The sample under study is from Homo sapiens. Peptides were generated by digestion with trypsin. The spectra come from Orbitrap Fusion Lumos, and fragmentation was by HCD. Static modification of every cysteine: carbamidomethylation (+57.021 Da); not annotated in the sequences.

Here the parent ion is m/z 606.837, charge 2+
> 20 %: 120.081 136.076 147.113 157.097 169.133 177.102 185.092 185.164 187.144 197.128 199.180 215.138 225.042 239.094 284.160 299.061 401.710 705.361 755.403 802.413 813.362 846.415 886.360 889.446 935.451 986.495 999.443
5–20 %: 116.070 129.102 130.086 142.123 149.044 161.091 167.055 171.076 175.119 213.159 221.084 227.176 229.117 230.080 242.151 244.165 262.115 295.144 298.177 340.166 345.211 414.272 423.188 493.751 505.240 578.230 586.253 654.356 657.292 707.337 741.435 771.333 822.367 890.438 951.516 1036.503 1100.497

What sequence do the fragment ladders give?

Precursor neutral mass is 1211.659 Da (m/z 606.837, charge state 2+).

Stepping through the y ions from the C-terminus, beginning from water plus a proton (19.018):
y1 147.113: +128.095 = K
y2 244.165: +97.052 = P
y3 345.211: +101.046 = T
y4 505.240: +160.029 = C(+57.02)
y6 705.361: +200.121 = a gap consistent with L/I + S, or T + V
y7 802.413: +97.052 = P
y8 889.446: +87.033 = S
y9 986.495: +97.049 = P
What remains between the final y ion and the whole peptide (MH+)? 226.17 = tentatively L/I + L/I

Partial sequence: [226.17 Da]PSP[200.121 Da]CTPK.

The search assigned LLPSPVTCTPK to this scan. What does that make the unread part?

Gap 226.17 -> LL (226.168)
Gap 200.121 -> VT (200.116)
The whole peptide comes to 1211.658 Da, against 1211.659 measured.

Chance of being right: 0.99
Explained peaks: 129.10 (y1-H2O), 130.09 (y1-NH3), 147.11 (y1), 199.18 (a2), 227.18 (b2), 244.17 (y2), 284.16 (int(SPV)), 298.18 (int(LPS)), 345.21 (y3), 401.71 (y7^2), 493.75 (y9^2), 505.24 (y4), 705.36 (y6), 802.41 (y7), 889.45 (y8), 986.50 (y9)